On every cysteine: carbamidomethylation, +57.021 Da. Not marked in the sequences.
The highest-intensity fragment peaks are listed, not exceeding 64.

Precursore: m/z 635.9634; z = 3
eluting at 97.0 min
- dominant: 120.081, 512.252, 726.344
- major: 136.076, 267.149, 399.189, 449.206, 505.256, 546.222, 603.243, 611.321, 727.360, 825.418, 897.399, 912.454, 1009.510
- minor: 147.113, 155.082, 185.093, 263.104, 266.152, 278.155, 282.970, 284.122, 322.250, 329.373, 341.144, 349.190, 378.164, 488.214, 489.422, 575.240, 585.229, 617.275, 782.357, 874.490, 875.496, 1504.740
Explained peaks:
m/z 147.113: y1 +K
m/z 278.155: y2 +M
m/z 349.190: y3 +A
m/z 512.252: y4 +Y
m/z 611.321: y5 +V
m/z 726.344: y6 +D
m/z 825.418: y7 +V
m/z 912.454: y8 +S
m/z 1009.510: y9 +P
m/z 505.256: y9^2+
m/z 782.357: b7
m/z 617.275: b6-H2O
m/z 267.149: a2
m/z 155.082: internal-GP
m/z 185.093: internal-PS
m/z 263.104: internal-FD
m/z 284.122: internal-PGE
m/z 341.144: internal-GPGE
m/z 378.164: internal-DVY
m/z 399.189: internal-DPSV
m/z 449.206: internal-DVYA
m/z 546.222: internal-PGEFD
m/z 120.081: imm F
m/z 136.076: imm Y
Plausible peptides:
* FFGPGEFDPSVDVYAMK 99%
Modifications: none
Precursor mass error: +1.5 ppm
Explained intensity: 77%
Bonds covered: 10 of 16
Protein's organism: Rattus norvegicus
Stretches of unproven order: F1-F7

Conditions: organism=Rattus norvegicus. The enzyme used for digestion was trypsin. Instrument = Orbitrap Exploris 480; fragmentation = HCD.